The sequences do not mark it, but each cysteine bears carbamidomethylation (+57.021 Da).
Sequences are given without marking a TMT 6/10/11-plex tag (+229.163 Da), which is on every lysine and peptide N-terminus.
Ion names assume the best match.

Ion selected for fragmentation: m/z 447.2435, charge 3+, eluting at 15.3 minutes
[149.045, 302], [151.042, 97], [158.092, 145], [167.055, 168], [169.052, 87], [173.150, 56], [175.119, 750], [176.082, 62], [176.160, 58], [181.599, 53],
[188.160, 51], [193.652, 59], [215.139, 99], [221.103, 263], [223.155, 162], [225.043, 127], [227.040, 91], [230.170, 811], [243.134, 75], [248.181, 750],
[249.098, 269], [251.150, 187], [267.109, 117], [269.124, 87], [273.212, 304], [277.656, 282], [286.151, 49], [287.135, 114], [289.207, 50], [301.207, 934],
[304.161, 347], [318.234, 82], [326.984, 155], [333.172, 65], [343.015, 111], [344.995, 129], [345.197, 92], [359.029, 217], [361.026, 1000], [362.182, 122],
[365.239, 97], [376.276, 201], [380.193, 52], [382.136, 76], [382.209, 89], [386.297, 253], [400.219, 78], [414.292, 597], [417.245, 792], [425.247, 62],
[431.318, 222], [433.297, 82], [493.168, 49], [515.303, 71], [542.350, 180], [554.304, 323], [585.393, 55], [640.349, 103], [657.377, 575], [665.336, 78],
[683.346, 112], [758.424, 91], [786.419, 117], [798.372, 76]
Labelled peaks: 175.119: y1; 304.161: y2; 417.245: y3; 554.304: y4; 277.656: y4^2; 683.346: y5; 798.372: y6; 301.207: b1; 414.292: b2; 542.350: b3; 657.377: b4; 786.419: b5; 158.092: y1-17; 286.151: y2-18; 287.135: y2-17; 400.219: y3-17; 665.336: y5-18; 333.172: y5-18^2; 640.349: b4-17; 273.212: a1; 386.297: a2; 758.424: a5; 215.139: int LE-28; 223.155: int HL-28; 243.134: int LE; 249.098: int EH-18; 251.150: int HL; 267.109: int EH; 362.182: int EHL-18; 380.193: int EHL; 382.136: int DEH; 230.170: tag ion
Interpretation: AIQDEHLER - 99%
Modifications: only the fixed ones; Chemical formula: C54[13C]4H95N16[15N]O19; Monoisotopic mass: 1338.7095 Da; Mass error: -0.6 ppm; Share of listed intensity explained: 62%; Backbone bonds with an ion: 8 of 8; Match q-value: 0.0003; Source protein: Transmembrane protein 266 (Tmem266, D3ZYW8); Protein positions: 231-239; Protein's organism: Rattus norvegicus

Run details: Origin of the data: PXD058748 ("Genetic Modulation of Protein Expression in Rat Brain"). Taxon: Rattus norvegicus. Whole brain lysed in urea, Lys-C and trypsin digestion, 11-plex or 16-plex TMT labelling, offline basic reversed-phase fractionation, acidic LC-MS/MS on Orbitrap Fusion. Sample conditions: material: whole brain. The digesting enzyme was trypsin. How were the spectra acquired? On Orbitrap Fusion, using HCD.